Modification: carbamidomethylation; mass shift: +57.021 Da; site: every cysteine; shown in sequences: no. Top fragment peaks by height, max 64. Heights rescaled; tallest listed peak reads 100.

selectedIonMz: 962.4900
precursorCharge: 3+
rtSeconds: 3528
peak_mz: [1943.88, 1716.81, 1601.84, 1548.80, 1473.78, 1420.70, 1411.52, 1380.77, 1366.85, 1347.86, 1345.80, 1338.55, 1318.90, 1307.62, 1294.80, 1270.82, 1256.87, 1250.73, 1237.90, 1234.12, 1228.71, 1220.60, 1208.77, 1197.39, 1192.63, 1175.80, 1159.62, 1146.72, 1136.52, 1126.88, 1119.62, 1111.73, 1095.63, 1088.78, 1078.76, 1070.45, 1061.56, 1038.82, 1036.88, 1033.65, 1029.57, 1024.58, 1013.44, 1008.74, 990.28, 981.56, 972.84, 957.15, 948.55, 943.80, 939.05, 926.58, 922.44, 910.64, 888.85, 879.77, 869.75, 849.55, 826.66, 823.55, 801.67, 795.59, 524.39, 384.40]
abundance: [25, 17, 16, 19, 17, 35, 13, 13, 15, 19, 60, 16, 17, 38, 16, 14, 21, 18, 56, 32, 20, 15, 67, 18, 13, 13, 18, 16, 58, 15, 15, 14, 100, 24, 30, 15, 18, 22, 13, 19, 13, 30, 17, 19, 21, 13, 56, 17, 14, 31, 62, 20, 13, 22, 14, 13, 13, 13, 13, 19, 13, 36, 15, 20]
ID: GPSGLGFNIVGGIDQQHIANDTGIYVSR
Match confidence: 99%
Other possibilities: none
Molecular formula: C126H197N37O41
Theoretical neutral mass: 2884.4468 Da
Protein: Synaptojanin-2-binding protein (SYNJ2BP, A0A6J0TAU0)
Position in protein: 19-46
Organism: Pogona vitticeps
Precursor neutral mass: 2884.448 Da
Identified fragments: 524.39 -> y4 | 795.59 -> y7 | 801.67 -> y14(2+) | 910.64 -> y8 | 943.80 -> y27(3+) or y17(2+) | 972.84 -> y18(2+) | 981.56 -> b11-H2O | 1024.58 -> y9 | 1078.76 -> y20(2+) | 1095.63 -> y10 | 1126.88 -> y21-H2O(2+) | 1208.77 -> y11 | 1228.71 -> y23-H2O(2+) | 1237.90 -> y23(2+) | 1345.80 -> y12 | 1473.78 -> y13 | 1601.84 -> y14 | 1716.81 -> y15

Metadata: Taxonomy: Pogona vitticeps. The digesting enzyme was trypsin. MS/MS acquired on Orbitrap Fusion Lumos. Fragment tolerance: 0.5 m/z.